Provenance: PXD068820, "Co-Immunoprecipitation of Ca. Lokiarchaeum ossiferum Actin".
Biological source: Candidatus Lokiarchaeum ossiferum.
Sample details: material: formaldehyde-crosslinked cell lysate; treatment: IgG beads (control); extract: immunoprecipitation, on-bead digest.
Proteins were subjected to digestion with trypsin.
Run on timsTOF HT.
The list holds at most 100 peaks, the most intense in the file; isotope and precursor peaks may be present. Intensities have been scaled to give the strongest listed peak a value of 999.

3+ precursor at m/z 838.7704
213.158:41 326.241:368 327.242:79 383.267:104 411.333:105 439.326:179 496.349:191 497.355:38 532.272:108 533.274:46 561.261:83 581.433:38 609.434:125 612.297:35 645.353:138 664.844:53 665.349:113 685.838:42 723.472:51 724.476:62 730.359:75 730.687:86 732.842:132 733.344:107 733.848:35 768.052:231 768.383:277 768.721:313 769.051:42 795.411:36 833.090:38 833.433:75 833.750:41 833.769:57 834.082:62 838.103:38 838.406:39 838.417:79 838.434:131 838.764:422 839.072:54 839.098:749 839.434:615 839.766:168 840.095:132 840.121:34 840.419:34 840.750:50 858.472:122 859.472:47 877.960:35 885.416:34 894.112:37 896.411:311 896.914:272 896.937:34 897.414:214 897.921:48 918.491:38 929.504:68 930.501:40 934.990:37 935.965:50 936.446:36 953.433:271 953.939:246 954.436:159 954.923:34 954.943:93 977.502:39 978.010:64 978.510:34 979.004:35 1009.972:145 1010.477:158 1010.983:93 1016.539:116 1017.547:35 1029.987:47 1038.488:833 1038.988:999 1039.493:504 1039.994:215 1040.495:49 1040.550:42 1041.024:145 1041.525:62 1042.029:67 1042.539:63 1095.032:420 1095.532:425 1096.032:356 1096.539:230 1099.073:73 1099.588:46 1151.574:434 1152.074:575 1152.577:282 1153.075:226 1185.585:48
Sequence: IVLIGINPTEPHTGYGYIEEGNK [0.90]
Modifications: none | Chemical formula: C114H176N28O36 | Calculated monoisotopic mass: 2513.2802 Da | Mass error: +3.6 ppm | Explained intensity: 80% | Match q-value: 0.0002 | Taxon: Candidatus Lokiarchaeum | Measured neutral mass: 2513.289 Da | Residues the ladder does not order: I1-V2, P8-E10, P11-E20, G21-K23
Peak assignments: y19^2+i at 1038.988, y19^2 at 1038.488, parent^3+i at 839.098, parent^3+2i at 839.434, y21^2+i at 1152.074, y19^2+2i at 1039.493, y21^2 at 1151.574, y20^2+i at 1095.532, parent^3 at 838.764, y20^2 at 1095.032, b3 at 326.241, y20^2+2i at 1096.032, y21^3+2i at 768.721, y16^2 at 896.411, y21^2+2i at 1152.577, y21^3+i at 768.383, y16^2+i at 896.914, y17^2 at 953.433, y17^2+i at 953.939, y21^3 at 768.052, y20^2+3i at 1096.539, y21^2+3i at 1153.075, y19^2+3i at 1039.994, y16^2+2i at 897.414, b5 at 496.349, b4 at 439.326, parent^3+3i at 839.766, y17^2+2i at 954.436, y18^2+i at 1010.477, y18^2 at 1009.972, y13^2 at 732.842, b6 at 609.434, y13^2+i at 733.344, a4 at 411.333, int(VLIG) at 383.267, y18^2+2i at 1010.983, y17^2+3i at 954.943, y20^3+i at 730.687, b3+i at 327.242, y20^3 at 730.359, b20^2 at 1099.073, b7 at 723.472, y16^2+3i at 897.921, y19-17^2 at 1029.987, y21^3+3i at 769.051, b2 at 213.158, parent-17^3 at 833.090, b5+i at 497.355, y13^2+2i at 733.848